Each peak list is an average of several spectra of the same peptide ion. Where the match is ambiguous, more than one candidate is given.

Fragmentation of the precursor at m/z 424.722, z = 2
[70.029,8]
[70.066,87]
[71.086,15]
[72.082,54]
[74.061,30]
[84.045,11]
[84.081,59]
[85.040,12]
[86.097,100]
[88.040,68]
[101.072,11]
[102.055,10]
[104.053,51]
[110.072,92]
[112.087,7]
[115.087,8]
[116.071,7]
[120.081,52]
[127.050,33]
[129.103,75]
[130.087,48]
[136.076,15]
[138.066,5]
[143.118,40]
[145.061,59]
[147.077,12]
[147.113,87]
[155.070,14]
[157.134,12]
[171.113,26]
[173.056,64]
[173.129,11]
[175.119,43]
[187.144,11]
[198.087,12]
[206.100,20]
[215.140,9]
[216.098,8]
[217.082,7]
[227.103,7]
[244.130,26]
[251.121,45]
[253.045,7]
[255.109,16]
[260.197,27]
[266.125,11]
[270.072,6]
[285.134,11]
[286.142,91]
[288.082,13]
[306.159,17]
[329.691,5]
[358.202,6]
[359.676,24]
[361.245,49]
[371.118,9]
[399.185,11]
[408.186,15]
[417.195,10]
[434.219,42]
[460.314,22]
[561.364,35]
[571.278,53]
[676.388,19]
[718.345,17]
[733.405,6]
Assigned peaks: V immonium (72.082), T immonium (74.061), K-NH3 immonium (84.081), L/I immonium (86.097), a1 (88.040), y1-H2O (129.103), y1-NH3 (130.087), a2 (145.061), y1 (147.113), b2 (173.056), y2 (260.197), b3-H2O (270.072), b3 (288.082), y6-H2O(2+) (329.691), y7-H2O(2+) (358.202), y3 (361.245), b4-H2O (371.118), internal DTVT (417.195), y4 (460.314), y5 (561.364), y6 (676.388), y7 (733.405)
ID: DGDTVTIK
Confidence: firm, 99%
Modified residues: none
Monoisotopic mass: 847.4287 Da
Explained intensity: 45%
Bond coverage: 7 of 7
Residues the ladder does not order: none

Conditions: The sample was prepared from Escherichia coli. The fragmentation method was HCD.